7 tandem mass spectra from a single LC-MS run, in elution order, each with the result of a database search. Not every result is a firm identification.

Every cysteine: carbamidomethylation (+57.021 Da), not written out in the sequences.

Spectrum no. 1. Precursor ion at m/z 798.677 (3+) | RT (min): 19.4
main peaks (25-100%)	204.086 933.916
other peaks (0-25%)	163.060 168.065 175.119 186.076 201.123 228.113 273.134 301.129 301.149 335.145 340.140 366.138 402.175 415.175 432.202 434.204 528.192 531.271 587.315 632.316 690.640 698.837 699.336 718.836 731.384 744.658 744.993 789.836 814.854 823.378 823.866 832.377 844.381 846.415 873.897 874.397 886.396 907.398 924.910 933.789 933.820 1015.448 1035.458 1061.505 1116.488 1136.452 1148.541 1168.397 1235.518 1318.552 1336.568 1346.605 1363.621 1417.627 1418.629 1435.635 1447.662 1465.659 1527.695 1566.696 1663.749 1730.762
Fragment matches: 175.119 -> y1, 335.145 -> y2, 432.202 -> y3, 531.271 -> y4, 632.316 -> y5, 731.384 -> y6, 846.415 -> y7, 1061.505 -> y9, 1148.541 -> y10, 1363.621 -> y12, 301.129 -> b2, 402.175 -> b3, 415.175 -> y3-NH3, 1346.605 -> y12-NH3, 273.134 -> a2, 168.065 -> ox HexNAc-2H2O, 186.076 -> ox HexNAc-H2O, 204.086 -> ox HexNAc, 366.138 -> ox HexHexNAc, 528.192 -> ox Hex2HexNAc, 690.640 -> Y2^3, 744.658 -> Y3^3, 832.377 -> Y0^2, 933.916 -> Y1^2, 1035.458 -> Y2^2, 1116.488 -> Y3^2, 1663.749 -> Y0, 201.123 -> int. VT, 744.993 -> Y3^3 M+1
Suggested sequence: HYTN(+730.26)SSQDVTVPCR [0.90]
Modified residues: an N-glycan of composition HexNAc2Hex2 on N4 | Molecular formula: C96H152N24O45S | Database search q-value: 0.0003

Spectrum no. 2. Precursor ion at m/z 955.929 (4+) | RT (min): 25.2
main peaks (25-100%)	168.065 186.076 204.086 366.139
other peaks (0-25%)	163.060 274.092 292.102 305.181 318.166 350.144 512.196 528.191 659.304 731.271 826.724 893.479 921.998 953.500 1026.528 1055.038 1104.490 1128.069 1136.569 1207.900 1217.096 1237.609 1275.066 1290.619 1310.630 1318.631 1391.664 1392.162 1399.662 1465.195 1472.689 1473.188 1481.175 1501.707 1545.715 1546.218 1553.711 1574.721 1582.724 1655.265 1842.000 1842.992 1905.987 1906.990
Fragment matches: no assignments
Suggested sequence: unknown

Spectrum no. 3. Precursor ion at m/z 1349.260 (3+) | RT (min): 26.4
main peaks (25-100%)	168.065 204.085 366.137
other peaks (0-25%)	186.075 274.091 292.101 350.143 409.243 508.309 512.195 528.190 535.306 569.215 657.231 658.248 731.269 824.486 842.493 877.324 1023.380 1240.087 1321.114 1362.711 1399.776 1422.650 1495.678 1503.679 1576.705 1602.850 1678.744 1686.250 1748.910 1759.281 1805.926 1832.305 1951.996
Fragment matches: no assignments
Suggested sequence: unassigned

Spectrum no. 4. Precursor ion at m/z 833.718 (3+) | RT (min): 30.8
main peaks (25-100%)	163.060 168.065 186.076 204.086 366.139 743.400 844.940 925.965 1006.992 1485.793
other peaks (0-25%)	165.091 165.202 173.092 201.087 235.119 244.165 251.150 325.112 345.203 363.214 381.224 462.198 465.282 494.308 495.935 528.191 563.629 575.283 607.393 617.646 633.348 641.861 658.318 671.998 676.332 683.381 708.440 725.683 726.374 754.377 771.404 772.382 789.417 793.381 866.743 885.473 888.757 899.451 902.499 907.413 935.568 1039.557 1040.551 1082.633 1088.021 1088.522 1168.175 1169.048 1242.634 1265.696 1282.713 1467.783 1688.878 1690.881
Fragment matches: 244.165 -> y2, 381.224 -> y3, 494.308 -> y4, 607.393 -> y5, 708.440 -> y6, 935.568 -> y8, 1082.633 -> y9, 201.087 -> b2, 462.198 -> b4, 575.283 -> b5, 676.332 -> b6, 789.417 -> b7, 902.499 -> b8, 1039.557 -> b9, 363.214 -> y3-H2O, 658.318 -> b6-H2O, 771.404 -> b7-H2O, 772.382 -> b7-NH3, 885.473 -> b8-NH3, 173.092 -> a2, 168.065 -> ox HexNAc-2H2O, 186.076 -> ox HexNAc-H2O, 204.086 -> ox HexNAc, 366.139 -> ox HexHexNAc, 495.935 -> Y1^3, 528.191 -> ox Hex2HexNAc, 563.629 -> Y2^3, 617.646 -> Y3^3, 641.861 -> Y0^2, 725.683 -> Y5^3, 743.400 -> Y1^2, 844.940 -> Y2^2, 925.965 -> Y3^2, 1006.992 -> Y4^2, 1088.021 -> Y5^2, 1282.713 -> Y0, 1485.793 -> Y1, 1688.878 -> Y2, 235.119 -> int. HP, 251.150 -> int. IH, 465.282 -> int. TLIH, 1088.522 -> Y5^2 M+1
Suggested sequence: AEFN(+1216.42)ITLIHPK [0.90]
Modified residues: an N-glycan of composition HexNAc2Hex5 on N4 | Molecular formula: C106H171N17O51 | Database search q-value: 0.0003

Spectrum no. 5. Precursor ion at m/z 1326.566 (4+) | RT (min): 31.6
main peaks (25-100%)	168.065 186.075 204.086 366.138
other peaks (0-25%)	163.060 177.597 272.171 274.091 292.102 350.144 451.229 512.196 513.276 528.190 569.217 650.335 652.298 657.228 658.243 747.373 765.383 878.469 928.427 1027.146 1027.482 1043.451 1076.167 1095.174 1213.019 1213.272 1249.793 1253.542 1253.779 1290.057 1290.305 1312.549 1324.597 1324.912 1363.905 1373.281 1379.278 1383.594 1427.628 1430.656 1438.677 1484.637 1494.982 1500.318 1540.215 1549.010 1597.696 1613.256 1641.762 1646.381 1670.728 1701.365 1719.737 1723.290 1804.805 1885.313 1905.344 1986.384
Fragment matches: 513.276 -> y5, 650.335 -> y6, 928.427 -> y8, 1043.451 -> y9, 1312.549 -> y12, 1383.594 -> y13, 1484.637 -> y14, 1670.728 -> y15, 451.229 -> b4, 652.298 -> b7, 765.383 -> b8, 878.469 -> b9, 747.373 -> b8-H2O, 168.065 -> ox HexNAc-2H2O, 186.075 -> ox HexNAc-H2O, 204.086 -> ox HexNAc, 274.091 -> ox NeuAc-H2O, 292.102 -> ox NeuAc, 366.138 -> ox HexHexNAc, 512.196 -> ox HexHexNAcFuc, 528.190 -> ox Hex2HexNAc, 657.228 -> ox HexHexNAcNeuAc, 1027.146 -> Y1^3, 1438.677 -> Y0^2, 1540.215 -> Y1^2, 1613.256 -> Y1+Fuc^2, 1641.762 -> Y2^2, 1027.482 -> Y1^3 M+1
Suggested sequence: AEIHGGSLIN(+2424.87)LTWTAPGDDYDHGTAHK picked at isotope +2 [0.90]
Modified residues: an N-glycan of composition HexNAc5Hex6Fuc1NeuAc1 on N10 | Molecular formula: C219H338N42O109 | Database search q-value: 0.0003

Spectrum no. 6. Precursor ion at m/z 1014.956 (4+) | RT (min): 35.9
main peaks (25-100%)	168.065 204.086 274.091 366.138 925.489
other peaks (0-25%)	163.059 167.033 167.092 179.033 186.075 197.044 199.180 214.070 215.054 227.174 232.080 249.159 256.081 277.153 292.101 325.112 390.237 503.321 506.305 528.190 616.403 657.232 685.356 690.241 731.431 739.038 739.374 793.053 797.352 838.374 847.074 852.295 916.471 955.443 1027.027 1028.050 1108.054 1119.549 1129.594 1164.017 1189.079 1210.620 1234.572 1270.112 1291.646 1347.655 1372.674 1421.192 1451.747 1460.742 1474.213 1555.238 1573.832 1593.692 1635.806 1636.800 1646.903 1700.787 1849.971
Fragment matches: 916.471 -> y9, 277.153 -> b2, 390.237 -> b3, 503.321 -> b4, 616.403 -> b5, 731.431 -> b6, 249.159 -> a2, 168.065 -> ox HexNAc-2H2O, 186.075 -> ox HexNAc-H2O, 204.086 -> ox HexNAc, 274.091 -> ox NeuAc-H2O, 292.101 -> ox NeuAc, 366.138 -> ox HexHexNAc, 528.190 -> ox Hex2HexNAc, 657.232 -> ox HexHexNAcNeuAc, 739.038 -> Y3^3, 793.053 -> Y4^3, 847.074 -> Y5^3, 925.489 -> Y1^2, 1027.027 -> Y2^2, 1108.054 -> Y3^2, 1189.079 -> Y4^2, 1270.112 -> Y5^2, 1646.903 -> Y0, 1849.971 -> Y1, 199.180 -> int. II-CO, 227.174 -> int. II, 739.374 -> Y3^3 M+1
Suggested sequence: YIIILDPAISGNETK with an N-glycan of about 2409 Da, composition not settled, taking the precursor as the M+1 isotope peak [0.90]

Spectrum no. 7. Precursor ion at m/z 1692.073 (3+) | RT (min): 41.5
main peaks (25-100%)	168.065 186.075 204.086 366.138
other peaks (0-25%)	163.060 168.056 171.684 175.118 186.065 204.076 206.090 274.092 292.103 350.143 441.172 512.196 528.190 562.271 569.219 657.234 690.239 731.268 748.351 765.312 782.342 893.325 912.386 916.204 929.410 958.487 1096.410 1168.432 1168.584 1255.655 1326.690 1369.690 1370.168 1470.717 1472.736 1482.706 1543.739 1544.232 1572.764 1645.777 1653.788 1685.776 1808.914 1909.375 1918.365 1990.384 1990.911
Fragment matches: 175.118 -> y1, 562.271 -> y5, 748.351 -> y6, 958.487 -> y8, 1255.655 -> y11, 1326.690 -> y12, 782.342 -> b7, 929.410 -> b8, 1482.706 -> b14, 765.312 -> b7-NH3, 912.386 -> b8-NH3, 168.065 -> ox HexNAc-2H2O, 186.075 -> ox HexNAc-H2O, 204.086 -> ox HexNAc, 366.138 -> ox HexHexNAc, 512.196 -> ox HexHexNAcFuc, 528.190 -> ox Hex2HexNAc, 1470.717 -> Y1^2, 1543.739 -> Y1+Fuc^2, 441.172 -> int. PNND, 1544.232 -> Y1+Fuc^2 M+1
Suggested sequence: NPNNDQVFPNGTLAPSIPIWGGSWR plus an N-glycan near 2337 Da; its composition is open [0.90]

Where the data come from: Tissue samples come in paired C and N pieces from nine donors (G2–G10), possibly cancer and adjacent normal tissue. Plasma and RB samples were processed in triplicate with additional pretreatment variants (SMSC, RPR). Proteolysis: trypsin. Frag. method: HCD.